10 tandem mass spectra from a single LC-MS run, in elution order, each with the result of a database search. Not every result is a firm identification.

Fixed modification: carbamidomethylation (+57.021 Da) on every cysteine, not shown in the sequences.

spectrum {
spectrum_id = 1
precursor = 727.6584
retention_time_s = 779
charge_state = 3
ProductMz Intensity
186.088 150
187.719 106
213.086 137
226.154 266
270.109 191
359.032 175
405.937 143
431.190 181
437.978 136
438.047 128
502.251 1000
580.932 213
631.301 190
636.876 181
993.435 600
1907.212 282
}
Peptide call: GQGEQGSTGGTNISSTSEPKEE at M+1 (prob. 60%)
Fragment matches:
* 502.251 = y4
* 993.435 = y9
* 226.154 = int(PK)
* 631.301 = y5
* 186.088 = b2

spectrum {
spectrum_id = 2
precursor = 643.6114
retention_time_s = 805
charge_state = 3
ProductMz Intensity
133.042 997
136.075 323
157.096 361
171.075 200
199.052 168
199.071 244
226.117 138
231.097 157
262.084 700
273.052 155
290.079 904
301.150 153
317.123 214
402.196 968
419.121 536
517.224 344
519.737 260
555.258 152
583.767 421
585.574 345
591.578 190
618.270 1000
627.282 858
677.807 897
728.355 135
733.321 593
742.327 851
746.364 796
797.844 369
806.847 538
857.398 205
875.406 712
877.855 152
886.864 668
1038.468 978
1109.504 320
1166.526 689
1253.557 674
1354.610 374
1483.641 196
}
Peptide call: GVCEETSGAYEKTDTD(-h2o)GK (prob. 80%) / GVCEETSGAYEKTDT(-h2o)DGK (prob. 5%)
Too few site-determining ions to place the modification firmly.
Protein: Protein AMBP (AMBP, P02760)
Fragment matches (top candidate):
* 618.270 = y6
* 133.042 = C(cam) immonium
* 1038.468 = y9
* 402.196 = y4
* 290.079 = int(CE)
* 677.807 = y13++
* 627.282 = y12++
* 742.327 = y14++
* 746.364 = y7
* 875.406 = y8
* 262.084 = int(CE-CO)
* 1166.526 = y11
* 1253.557 = y12
* 886.864 = y16++
* 733.321 = y14-H2O++
* 806.847 = y15++
* 419.121 = int(CEE)
* 583.767 = y11++
* 1354.610 = y13
* 797.844 = y15-H2O++
* 157.096 = b2
* 517.224 = y5
* 136.075 = Y immonium
* 1109.504 = y10
* 519.737 = y9++
* 199.071 = int(TD(-h2o))
* 317.123 = b3
* 857.398 = y8-H2O
* 171.075 = int(TD(-h2o)-CO)
* 1483.641 = y14
* 591.578 = y16+++
* 231.097 = int(ET)
* 301.150 = y3
* 555.258 = y10++
* 877.855 = y16-H2O++
* 728.355 = y7-H2O

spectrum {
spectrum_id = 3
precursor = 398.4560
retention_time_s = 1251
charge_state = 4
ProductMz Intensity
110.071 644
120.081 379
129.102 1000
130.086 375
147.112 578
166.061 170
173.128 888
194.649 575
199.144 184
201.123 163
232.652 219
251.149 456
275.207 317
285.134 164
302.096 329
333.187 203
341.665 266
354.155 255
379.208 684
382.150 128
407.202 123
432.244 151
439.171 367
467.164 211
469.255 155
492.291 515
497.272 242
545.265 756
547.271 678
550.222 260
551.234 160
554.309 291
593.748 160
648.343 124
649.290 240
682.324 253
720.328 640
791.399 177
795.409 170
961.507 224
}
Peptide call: (fo)-GNFHAVYRDDLKK (prob. 35%)
Fragment matches:
* 129.102 = y1-H2O
* 379.208 = y6-NH3++
* 110.071 = H immonium
* 147.112 = y1
* 194.649 = y3++
* 120.081 = F immonium
* 130.086 = y1-NH3
* 275.207 = y2
* 554.309 = y9++
* 550.222 = int(YRDD)
* 467.164 = b4-NH3
* 593.748 = b10-NH3++
* 469.255 = y7++

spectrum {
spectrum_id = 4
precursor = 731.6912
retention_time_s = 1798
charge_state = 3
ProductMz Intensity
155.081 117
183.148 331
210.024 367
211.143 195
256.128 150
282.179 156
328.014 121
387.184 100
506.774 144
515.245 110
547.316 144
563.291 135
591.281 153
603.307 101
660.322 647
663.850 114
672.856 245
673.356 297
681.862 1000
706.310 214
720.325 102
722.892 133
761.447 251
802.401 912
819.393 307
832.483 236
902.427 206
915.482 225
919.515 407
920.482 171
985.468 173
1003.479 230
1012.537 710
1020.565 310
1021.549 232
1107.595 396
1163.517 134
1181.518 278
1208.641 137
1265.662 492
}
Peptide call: VTGD(-h2o)HVDLTTCPLAAGAQQEK (prob. 25%) / VT(-h2o)GDHVDLTTCPLAAGAQQEK (prob. 10%)
Too few site-determining ions to place the modification firmly.
Fragment matches (top candidate):
* 802.401 = y8
* 1012.537 = y10
* 660.322 = y6
* 183.148 = int(PL-CO)
* 819.393 = b8
* 1181.518 = b11
* 1003.479 = b10-H2O
* 915.482 = y9
* 706.310 = b7
* 902.427 = b9-H2O
* 211.143 = int(PL)
* 282.179 = int(PLA)
* 591.281 = b6
* 506.774 = y10++
* 563.291 = a6
* 1163.517 = b11-H2O
* 515.245 = y4-NH3
* 603.307 = y5
* 387.184 = y3-NH3

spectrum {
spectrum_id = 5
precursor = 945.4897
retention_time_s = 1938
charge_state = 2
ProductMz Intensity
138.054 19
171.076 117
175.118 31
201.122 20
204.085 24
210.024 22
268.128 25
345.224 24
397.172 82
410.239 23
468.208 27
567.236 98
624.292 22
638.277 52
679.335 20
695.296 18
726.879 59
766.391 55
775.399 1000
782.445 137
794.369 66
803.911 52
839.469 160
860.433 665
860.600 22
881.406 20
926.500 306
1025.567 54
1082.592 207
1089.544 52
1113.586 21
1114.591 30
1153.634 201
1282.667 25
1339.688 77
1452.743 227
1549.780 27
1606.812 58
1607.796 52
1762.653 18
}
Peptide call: GLP(ox)GPP(ox)GEAGVSGPP(ox)GGIGLR (prob. 70%)
Fragment matches:
* 775.399 = y17++
* 860.433 = y19++
* 926.500 = y10
* 1452.743 = y16
* 1082.592 = y12
* 1153.634 = y13
* 839.469 = y9
* 782.445 = y8
* 171.076 = int(P(ox)G)
* 567.236 = int(P(ox)GPP(ox)GE)
* 397.172 = int(PP(ox)GE)
* 1339.688 = y15
* 726.879 = y16++
* 1606.812 = y18
* 766.391 = y17-H2O++
* 1025.567 = y11
* 803.911 = y18++
* 175.118 = y1
* 1549.780 = y17
* 468.208 = int(PP(ox)GEA)
* 1282.667 = y14
* 268.128 = int(P(ox)GP)
* 345.224 = y3

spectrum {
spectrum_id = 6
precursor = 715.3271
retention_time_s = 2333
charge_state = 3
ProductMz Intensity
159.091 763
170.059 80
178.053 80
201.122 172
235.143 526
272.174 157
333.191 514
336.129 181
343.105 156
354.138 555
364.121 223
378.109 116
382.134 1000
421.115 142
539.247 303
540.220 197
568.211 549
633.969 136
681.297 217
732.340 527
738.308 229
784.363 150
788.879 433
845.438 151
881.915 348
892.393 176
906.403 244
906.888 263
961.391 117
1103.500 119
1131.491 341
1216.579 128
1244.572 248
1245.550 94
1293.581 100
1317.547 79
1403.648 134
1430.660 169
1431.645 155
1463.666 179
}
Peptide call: (fo)-ESHWIGLTDSERENEWK (prob. 35%) / ES(fo)HWIGLTDSERENEWK (prob. 5%)
Too few site-determining ions to place the modification firmly.
Fragment matches (top candidate):
* 382.134 = b3
* 159.091 = W immonium
* 354.138 = a3
* 568.211 = b4
* 732.340 = y12++
* 333.191 = y2
* 788.879 = y13++
* 881.915 = y14++
* 539.247 = y8++
* 906.403 = b15++
* 738.308 = b6
* 364.121 = b3-H2O
* 681.297 = b5
* 540.220 = a4
* 1463.666 = y12
* 633.969 = y15+++
* 1293.581 = y10

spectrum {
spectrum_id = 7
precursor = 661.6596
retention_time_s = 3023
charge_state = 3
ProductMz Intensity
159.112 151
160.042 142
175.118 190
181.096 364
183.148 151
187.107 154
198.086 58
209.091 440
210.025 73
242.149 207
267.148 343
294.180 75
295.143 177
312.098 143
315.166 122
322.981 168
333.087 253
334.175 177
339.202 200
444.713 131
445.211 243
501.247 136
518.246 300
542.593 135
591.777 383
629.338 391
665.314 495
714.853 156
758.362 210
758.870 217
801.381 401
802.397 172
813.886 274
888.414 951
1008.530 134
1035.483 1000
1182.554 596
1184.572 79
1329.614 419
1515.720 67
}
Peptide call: EPIQSVFFFSGDKYYR (prob. 99%)
Protein: Vitronectin (VTN, P04004)
Fragment matches:
* 1035.483 = y8
* 888.414 = y7
* 1182.554 = y9
* 665.314 = y10++
* 209.091 = b2-H2O
* 1329.614 = y10
* 801.381 = y6
* 629.338 = y4
* 591.777 = y9++
* 267.148 = int(FF-CO)
* 518.246 = y8++
* 813.886 = y13-NH3++
* 758.870 = y12++ iso1
* 758.362 = y12++
* 242.149 = int(IQ)
* 339.202 = int(PIQ)
* 175.118 = y1
* 334.175 = int(SVF)
* 295.143 = int(FF)
* 714.853 = y11++
* 187.107 = int(SV)
* 159.112 = int(SV-CO)
* 501.247 = y3
* 444.713 = y7++
* 315.166 = int(QSV)
* 1515.720 = y12

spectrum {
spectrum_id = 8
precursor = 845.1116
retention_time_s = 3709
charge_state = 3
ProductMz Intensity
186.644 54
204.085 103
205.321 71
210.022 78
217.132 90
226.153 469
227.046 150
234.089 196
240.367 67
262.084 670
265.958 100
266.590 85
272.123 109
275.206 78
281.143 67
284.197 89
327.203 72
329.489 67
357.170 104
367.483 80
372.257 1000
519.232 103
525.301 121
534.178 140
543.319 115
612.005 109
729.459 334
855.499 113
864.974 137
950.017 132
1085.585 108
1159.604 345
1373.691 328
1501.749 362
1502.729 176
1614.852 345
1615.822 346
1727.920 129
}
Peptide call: TCTGTLGIILQDVNDNSPFIPKK at M+2 (prob. 65%) / TCTGTLGIILQ(deam)DVNDNSPFIPKK at M+1 (prob. 25%)
Deamidation and a 13C precursor both add about 1 Da.
Protein: Desmocollin-2 (DSC2, Q02487)
Fragment matches (top candidate):
* 372.257 = y3
* 262.084 = b2
* 226.153 = int(PK)
* 1501.749 = y13
* 1159.604 = y10
* 1614.852 = y14
* 729.459 = y6
* 1373.691 = y12
* 234.089 = a2
* 1727.920 = y15
* 284.197 = int(LGI)
* 275.206 = y2

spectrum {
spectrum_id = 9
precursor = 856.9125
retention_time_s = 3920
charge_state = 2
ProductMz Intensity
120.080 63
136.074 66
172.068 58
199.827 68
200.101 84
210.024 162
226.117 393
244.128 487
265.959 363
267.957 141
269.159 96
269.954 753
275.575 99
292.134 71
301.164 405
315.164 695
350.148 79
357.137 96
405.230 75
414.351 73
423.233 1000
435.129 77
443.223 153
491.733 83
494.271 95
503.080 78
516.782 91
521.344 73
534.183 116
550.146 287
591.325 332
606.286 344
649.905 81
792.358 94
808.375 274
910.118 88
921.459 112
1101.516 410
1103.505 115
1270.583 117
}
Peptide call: (carb)-SIAQYWLGCPAPGHL (prob. 90%)
Protein: Vitronectin (VTN, P04004)
Fragment matches:
* 423.233 = y4
* 315.164 = b3
* 244.128 = b2
* 226.117 = b2-H2O
* 606.286 = b5
* 591.325 = y6
* 808.375 = y8
* 443.223 = b4
* 1270.583 = y11
* 921.459 = y9
* 269.159 = y2
* 494.271 = y5
* 792.358 = b6
* 200.101 = int(AQ)
* 350.148 = int(YW)
* 136.074 = Y immonium

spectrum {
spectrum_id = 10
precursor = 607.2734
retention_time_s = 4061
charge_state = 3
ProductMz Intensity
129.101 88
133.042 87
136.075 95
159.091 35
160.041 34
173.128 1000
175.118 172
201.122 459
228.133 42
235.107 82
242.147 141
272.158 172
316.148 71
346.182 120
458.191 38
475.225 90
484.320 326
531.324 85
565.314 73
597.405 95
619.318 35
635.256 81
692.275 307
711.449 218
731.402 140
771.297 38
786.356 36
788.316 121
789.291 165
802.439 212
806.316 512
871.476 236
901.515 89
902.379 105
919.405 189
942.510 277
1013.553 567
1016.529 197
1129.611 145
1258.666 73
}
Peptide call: LQAEECGILNGCENGR (prob. 99%)
Fragment matches:
* 806.316 = y7
* 692.275 = y6
* 919.405 = y8
* 175.118 = y1
* 789.291 = y7-NH3
* 242.147 = b2
* 788.316 = b7
* 346.182 = y3
* 902.379 = y8-NH3
* 475.225 = y4
* 133.042 = C(cam) immonium
* 635.256 = y5
* 771.297 = b7-NH3
* 458.191 = y4-NH3

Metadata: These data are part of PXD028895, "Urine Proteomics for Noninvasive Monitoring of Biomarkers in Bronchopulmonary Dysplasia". organism=Homo sapiens. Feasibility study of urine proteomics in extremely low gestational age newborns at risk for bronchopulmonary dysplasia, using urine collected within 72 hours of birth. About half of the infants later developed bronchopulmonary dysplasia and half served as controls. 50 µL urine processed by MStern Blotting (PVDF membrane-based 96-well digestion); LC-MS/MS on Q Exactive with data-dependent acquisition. Experimental condition: material: urine; time: within 72 hours of birth; extract: MStern Blotting tryptic digest. The protease here was trypsin. These are HCD spectra acquired on Q Exactive.